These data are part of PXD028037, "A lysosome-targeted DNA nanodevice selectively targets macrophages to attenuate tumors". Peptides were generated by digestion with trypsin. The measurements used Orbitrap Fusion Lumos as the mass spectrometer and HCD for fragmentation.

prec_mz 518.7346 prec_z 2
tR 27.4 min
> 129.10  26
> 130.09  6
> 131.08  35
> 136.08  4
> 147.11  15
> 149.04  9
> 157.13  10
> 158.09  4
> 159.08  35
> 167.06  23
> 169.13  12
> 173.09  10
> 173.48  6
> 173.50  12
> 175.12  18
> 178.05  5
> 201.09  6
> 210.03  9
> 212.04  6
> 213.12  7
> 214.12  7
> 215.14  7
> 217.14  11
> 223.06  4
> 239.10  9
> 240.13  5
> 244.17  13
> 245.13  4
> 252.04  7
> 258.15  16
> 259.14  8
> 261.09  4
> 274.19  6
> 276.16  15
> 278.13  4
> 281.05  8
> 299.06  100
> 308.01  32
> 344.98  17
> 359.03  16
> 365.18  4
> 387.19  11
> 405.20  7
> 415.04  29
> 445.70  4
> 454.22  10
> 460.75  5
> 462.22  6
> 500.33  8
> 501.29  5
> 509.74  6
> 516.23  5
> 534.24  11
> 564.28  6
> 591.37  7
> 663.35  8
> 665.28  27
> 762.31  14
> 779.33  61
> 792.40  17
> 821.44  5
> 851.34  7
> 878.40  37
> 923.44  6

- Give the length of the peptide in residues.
  It has 9 residues.

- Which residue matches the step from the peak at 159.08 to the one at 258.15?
  Difference 99.07, in line with valine (V) (residue mass 99.07).

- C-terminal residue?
  Lysine, written K.

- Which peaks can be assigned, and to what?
  - 147.11: y1
- 276.16: y2
- 405.20: y3
- 534.24: y4
- 665.28: y5
- 779.33: y6
- 878.40: y7
- 159.08: b2
- 258.15: b3
- 129.10: y1-H2O
- 130.09: y1-NH3
- 387.19: y3-H2O
- 516.23: y4-H2O
- 762.31: y6-NH3
- 240.13: b3-H2O
- 131.08: a2

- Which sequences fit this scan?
  SAVNMEEEK 0.99

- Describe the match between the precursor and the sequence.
  Error in ppm: +0.4 (calculated m/z 518.7344).

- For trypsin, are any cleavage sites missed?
  None were missed.

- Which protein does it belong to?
  Alpha-mannosidase 2 (Man2a1, P27046), residues 989 to 997.

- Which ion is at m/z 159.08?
  m/z 159.08 represents b2, namely the first 2 residues (SA), charge 1+.